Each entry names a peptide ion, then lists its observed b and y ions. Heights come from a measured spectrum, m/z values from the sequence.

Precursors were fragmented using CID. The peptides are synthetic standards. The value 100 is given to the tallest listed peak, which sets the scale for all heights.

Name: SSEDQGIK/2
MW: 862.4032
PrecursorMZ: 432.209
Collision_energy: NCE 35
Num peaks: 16
147.113 39 y1
175.071 31 b2
223.142 1 y4++
260.197 9 y2
304.114 6 b3
317.218 11 y3
345.177 6 y6++
388.693 14 y7++
419.141 9 b4
445.277 12 y4
547.199 6 b5
560.304 34 y5
604.221 4 b6
689.346 100 y6
717.305 16 b7
776.378 6 y7

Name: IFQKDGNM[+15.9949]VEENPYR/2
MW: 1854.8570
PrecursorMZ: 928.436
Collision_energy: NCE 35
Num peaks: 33
261.160 1 b2
389.218 16 b3
435.235 59 y3
517.313 8 b4
527.237 2 y8++
549.278 77 y4
632.340 53 b5
670.283 1 y11++
678.321 53 y5
689.362 9 b6
711.322 1 b12++
734.330 47 y12++
759.848 3 b13++
798.360 37 y13++
803.405 20 b7
807.363 62 y6
841.380 1 b14++
871.894 25 y14++
906.432 46 y7
950.440 11 b8
1049.508 19 b9
1053.467 21 y8
1167.510 12 y9
1178.551 29 b10
1224.531 81 y10
1307.594 31 b11
1339.558 100 y11
1421.637 34 b12
1467.653 32 y12
1518.689 3 b13
1595.712 4 y13
1681.753 12 b14
1742.780 1 y14

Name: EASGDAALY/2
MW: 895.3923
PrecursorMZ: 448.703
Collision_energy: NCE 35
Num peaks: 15
182.081 66 y1
201.087 4 b2
288.119 1 b3
295.165 11 y2
345.140 1 b4
366.202 6 y3
437.239 4 y4
460.167 1 b5
531.205 3 b6
552.266 2 y5
602.242 15 b7
609.288 3 y6
696.320 4 y7
715.326 100 b8
767.357 1 y8

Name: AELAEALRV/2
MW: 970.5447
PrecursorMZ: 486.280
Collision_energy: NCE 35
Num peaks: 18
201.087 12 b2
229.658 1 y4++
274.187 12 y2
294.179 1 y5++
314.171 8 b3
385.208 11 b4
386.240 11 y7++
387.271 37 y3
427.740 100 b8++
450.761 8 y8++
514.251 4 b5
585.288 4 b6
587.351 8 y5
658.388 12 y6
698.372 7 b7
771.472 10 y7
854.473 12 b8
900.515 1 y8

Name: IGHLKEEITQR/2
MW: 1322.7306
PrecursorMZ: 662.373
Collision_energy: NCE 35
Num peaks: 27
275.179 1 b5++
303.178 2 y2
308.172 34 b3
323.680 1 y5++
388.201 1 y6++
404.222 9 b7++
404.225 9 y3
421.256 27 b4
452.248 1 y7++
508.790 6 y8++
511.287 1 b9++
517.309 13 y4
549.351 9 b5
575.317 3 b10++
577.320 100 y9++
605.831 36 y10++
646.352 24 y5
678.393 5 b6
775.394 60 y6
807.436 9 b7
903.489 80 y7
920.520 8 b8
1016.573 36 y8
1021.568 4 b9
1149.626 5 b10
1153.632 1 y9
1210.654 1 y10

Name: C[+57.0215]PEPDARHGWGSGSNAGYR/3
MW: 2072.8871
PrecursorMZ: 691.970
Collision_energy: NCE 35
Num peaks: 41
233.624 1 y4++
258.091 4 b2
334.162 1 y6++
338.182 1 y2
387.133 25 b3
395.204 2 y3
406.188 1 y8++
413.679 1 b7++
466.241 3 y4
482.209 3 b8++
484.186 1 b4
510.719 4 b9++
556.249 3 y11++
580.284 3 y5
599.213 16 b5
603.759 6 b10++
624.779 7 y12++
632.270 4 b11++
667.316 7 y6
670.250 7 b6
675.786 5 b12++
702.829 1 y13++
704.297 2 b13++
724.337 5 y7
738.348 93 y14++
747.813 1 b14++
795.861 7 y15++
811.369 6 y8
826.351 2 b7
840.353 1 b16++
844.388 100 y16++
868.391 16 y9
908.909 31 y17++
950.395 4 b18++
957.435 6 y18++
963.410 3 b8
1020.432 1 b9
1054.470 5 y10
1111.492 4 y11
1248.550 1 y12
1404.652 1 y13

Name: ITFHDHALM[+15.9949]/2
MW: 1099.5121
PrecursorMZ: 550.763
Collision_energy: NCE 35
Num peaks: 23
166.053 30 y1
215.139 14 b2
244.120 1 y4++
250.137 1 b4++
279.137 29 y2
350.174 13 y3
362.207 1 b3
370.163 10 y6++
376.180 5 b6++
411.698 55 b7++
443.697 100 y7++
468.240 63 b8++
487.233 25 y4
494.221 70 y8++
499.266 32 b4
602.260 25 y5
614.293 12 b5
739.319 33 y6
751.352 31 b6
822.389 59 b7
886.388 49 y7
935.473 97 b8
987.435 7 y8

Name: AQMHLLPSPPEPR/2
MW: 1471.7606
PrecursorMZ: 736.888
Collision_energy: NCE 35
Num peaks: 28
272.172 8 y2
390.206 2 y7++
396.215 1 b7++
401.214 2 y3
468.202 6 b4
488.258 3 b9++
498.267 3 y4
503.290 1 y9++
571.819 11 y10++
581.286 26 b5
595.320 17 y5
601.305 1 b11++
637.340 15 y11++
649.832 3 b12++
682.352 8 y6
694.370 68 b6
701.369 5 y12++
779.405 100 y7
791.423 2 b7
878.455 5 b8
892.489 41 y8
975.508 2 b9
1005.573 18 y9
1072.561 1 b10
1142.632 5 y10
1201.603 13 b11
1273.672 2 y11
1298.656 1 b12

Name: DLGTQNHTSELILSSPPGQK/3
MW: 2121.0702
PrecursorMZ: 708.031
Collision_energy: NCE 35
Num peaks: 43
215.126 1 y4++
229.118 1 b2
263.653 1 y5++
286.140 1 b3
307.169 1 y6++
332.193 2 y3
350.685 1 y7++
387.187 4 b4
407.227 3 y8++
429.246 5 y4
463.769 1 y9++
515.246 2 b5
526.298 100 y5
542.239 1 b10++
584.832 6 y11++
598.781 42 b11++
613.330 60 y6
628.348 4 y12++
629.289 3 b6
655.323 99 b12++
700.362 47 y7
711.865 11 b13++
747.402 6 y14++
755.381 63 b14++
766.348 1 b7
798.897 33 b15++
804.423 2 y15++
813.446 35 y8
847.423 3 b16++
868.452 12 y16++
895.950 2 b17++
924.460 2 b18++
926.531 4 y9
947.487 4 y18++
988.490 15 b19++
1004.029 1 y19++
1039.615 1 y10
1083.470 2 b10
1196.554 10 b11
1255.689 1 y12
1309.638 7 b12
1509.754 1 b14
1596.786 1 b15

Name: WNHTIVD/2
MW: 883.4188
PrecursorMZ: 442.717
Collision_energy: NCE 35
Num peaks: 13
134.045 18 y1
233.113 42 y2
270.122 1 b4++
301.130 1 b2
326.664 4 b5++
346.197 2 y3
349.677 1 y6++
376.198 76 b6++
539.236 6 b4
584.304 1 y5
652.320 78 b5
698.347 2 y6
751.389 100 b6

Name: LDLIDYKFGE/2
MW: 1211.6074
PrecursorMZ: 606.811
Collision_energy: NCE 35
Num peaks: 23
205.082 2 y2
229.118 7 b2
342.202 33 b3
352.150 4 y3
379.671 1 y6++
431.239 1 b7++
436.213 1 y7++
455.286 16 b4
480.245 12 y4
492.755 10 y8++
504.774 1 b8++
533.284 1 b9++
550.269 1 y9++
570.313 12 b5
643.309 25 y5
733.377 6 b6
758.336 100 y6
861.472 3 b7
871.420 34 y7
984.504 16 y8
1008.540 5 b8
1065.562 3 b9
1099.531 2 y9

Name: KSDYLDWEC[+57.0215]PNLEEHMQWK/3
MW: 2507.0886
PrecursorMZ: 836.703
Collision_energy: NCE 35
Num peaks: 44
304.158 1 b5++
331.161 8 b3
333.192 13 y2
365.179 4 y5++
429.700 5 y6++
461.251 9 y3
494.221 11 y7++
494.225 11 b4
519.232 9 b8++
550.763 7 y8++
592.291 24 y4
599.248 9 b9++
607.309 20 b5
647.774 21 b10++
656.311 81 y10++
704.796 21 b11++
722.336 81 b6
729.350 40 y5
736.326 75 y11++
761.338 33 b12++
800.848 48 y12++
825.859 37 b13++
858.393 33 y6
890.380 17 b14++
893.887 100 y13++
908.415 26 b7
951.401 54 y14++
958.910 25 b15++
987.435 58 y7
1024.430 35 b16++
1037.457 53 b8
1089.475 76 y16++
1100.519 27 y8
1146.988 20 y17++
1197.488 55 b9
1214.562 13 y9
1294.541 12 b10
1311.615 46 y10
1408.584 7 b11
1471.646 11 y11
1521.668 2 b12
1600.688 1 y12
1650.710 2 b13
1779.753 3 b14

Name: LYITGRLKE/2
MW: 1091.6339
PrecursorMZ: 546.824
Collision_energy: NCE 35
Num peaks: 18
276.155 6 y2
277.155 72 b2
301.685 1 y5++
352.208 3 y6++
352.708 1 b6++
389.239 3 y3
390.239 12 b3
408.751 65 y7++
473.298 19 b8++
490.282 38 y8++
491.286 7 b4
602.362 40 y5
703.410 90 y6
704.409 28 b6
816.494 100 y7
817.493 45 b7
945.588 9 b8
979.557 3 y8

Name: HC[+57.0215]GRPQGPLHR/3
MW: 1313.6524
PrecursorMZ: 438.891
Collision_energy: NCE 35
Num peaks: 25
175.119 6 y1
178.063 1 b3++
213.135 1 y3++
256.113 2 b4++
261.661 1 y4++
290.172 1 y5++
298.097 8 b2
312.178 1 y2
354.201 1 y6++
355.118 1 b3
368.669 2 b6++
397.180 1 b7++
402.727 3 y7++
502.248 4 b9++
509.289 37 y9++
511.219 2 b4
522.315 2 y4
570.778 22 b10++
579.336 6 y5
589.304 100 y10++
707.395 1 y6
736.331 1 b6
793.352 1 b7
804.448 1 y7
1003.489 1 b9